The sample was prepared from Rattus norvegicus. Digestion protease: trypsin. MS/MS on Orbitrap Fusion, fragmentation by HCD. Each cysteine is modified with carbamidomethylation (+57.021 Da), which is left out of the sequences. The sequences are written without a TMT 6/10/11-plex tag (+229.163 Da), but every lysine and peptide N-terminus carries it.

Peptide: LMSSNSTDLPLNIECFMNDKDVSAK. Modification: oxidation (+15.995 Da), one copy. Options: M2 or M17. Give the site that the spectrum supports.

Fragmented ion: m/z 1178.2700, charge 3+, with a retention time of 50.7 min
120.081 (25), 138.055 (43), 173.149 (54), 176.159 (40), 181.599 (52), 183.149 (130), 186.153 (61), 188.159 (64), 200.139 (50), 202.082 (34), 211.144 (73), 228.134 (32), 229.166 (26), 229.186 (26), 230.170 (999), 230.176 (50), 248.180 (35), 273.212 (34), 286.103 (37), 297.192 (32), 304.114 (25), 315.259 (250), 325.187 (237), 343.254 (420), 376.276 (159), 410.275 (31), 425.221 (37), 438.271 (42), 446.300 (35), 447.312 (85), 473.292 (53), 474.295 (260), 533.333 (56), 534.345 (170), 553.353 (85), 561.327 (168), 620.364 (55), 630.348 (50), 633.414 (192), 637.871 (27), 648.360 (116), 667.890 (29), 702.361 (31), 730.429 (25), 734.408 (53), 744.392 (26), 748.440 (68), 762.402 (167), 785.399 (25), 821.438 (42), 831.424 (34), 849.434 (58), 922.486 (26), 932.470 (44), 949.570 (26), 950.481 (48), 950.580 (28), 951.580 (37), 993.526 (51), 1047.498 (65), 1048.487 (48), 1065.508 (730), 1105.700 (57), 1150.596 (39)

The modification is on M17: LMSSNSTDLPLNIECFM[Oxidation]NDKDVSAK. b2 at 474.295, b3 at 561.327 and b8 at 1065.508 can be explained by M17 but not by M2.

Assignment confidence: 0.99
Peaks accounted for:
120.081	Imm-F
183.149	internal-LP-CO
200.139	internal-LN-CO
202.082	internal-SN
211.144	internal-LP
228.134	internal-LN
230.170	whole tag
286.103	internal-STD-H2O
304.114	internal-STD
315.259	a1
325.187	internal-PLN
343.254	b1
376.276	y1
438.271	internal-LPLN
446.300	a2
447.312	y2
473.292	internal-DK
474.295	b2
533.333	a3
534.345	y3
553.353	y6^2
561.327	b3
620.364	a4
630.348	b4-H2O
633.414	y4
648.360	b4
667.890	y8^2
702.361	internal-NDKD
730.429	y5-H2O
734.408	a5
744.392	b5-H2O
748.440	y5
762.402	b5
821.438	a6
831.424	b6-H2O
849.434	b6
922.486	a7
932.470	b7-H2O
950.481	b7
1047.498	b8-H2O
1048.487	b8-NH3
1065.508	b8
1105.700	y6